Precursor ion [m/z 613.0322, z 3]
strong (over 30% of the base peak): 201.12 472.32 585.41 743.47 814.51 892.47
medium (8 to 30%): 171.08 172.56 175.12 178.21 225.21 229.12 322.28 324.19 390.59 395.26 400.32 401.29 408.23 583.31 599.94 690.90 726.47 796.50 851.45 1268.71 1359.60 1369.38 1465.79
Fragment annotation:
m/z 175.12: y1+
m/z 201.12: a2+
m/z 229.12: b2+
m/z 324.19: b3-H2O+
m/z 401.29: y3+
m/z 472.32: y4+
m/z 585.41: y5+
m/z 743.47: y7+
m/z 796.50: y8-H2O+
m/z 814.51: y8+
m/z 892.47: b8-H2O+
m/z 1268.71: y12+
Suggested sequence: EVLVKPEDLAGTLALIR
Reliability: secure, 99%
Also possible: none close
PTMs: none
Formula: C83H145N21O25
Precursor error: +1.5 ppm
Bonds covered: 8 of 16
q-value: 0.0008
Neutral mass: 1836.075 Da

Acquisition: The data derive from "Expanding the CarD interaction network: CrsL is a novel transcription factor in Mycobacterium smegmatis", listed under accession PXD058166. Material from Mycolicibacterium smegmatis was analysed. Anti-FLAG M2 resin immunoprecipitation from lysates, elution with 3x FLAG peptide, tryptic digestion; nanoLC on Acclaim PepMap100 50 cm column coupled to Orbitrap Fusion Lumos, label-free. Sample conditions: material: cells; genotype: CarD-FLAG; treatment: anhydrotetracycline induction; dose: 1 ng/mL anhydrotetracycline; time: stationary phase (24 h); medium: Middlebrook 7H9 with 0.2% glycerol and 0.05% Tween 80; extract: anti-FLAG immunoprecipitation eluate. Proteolysis was carried out with trypsin. Setup: Orbitrap Fusion Lumos, HCD.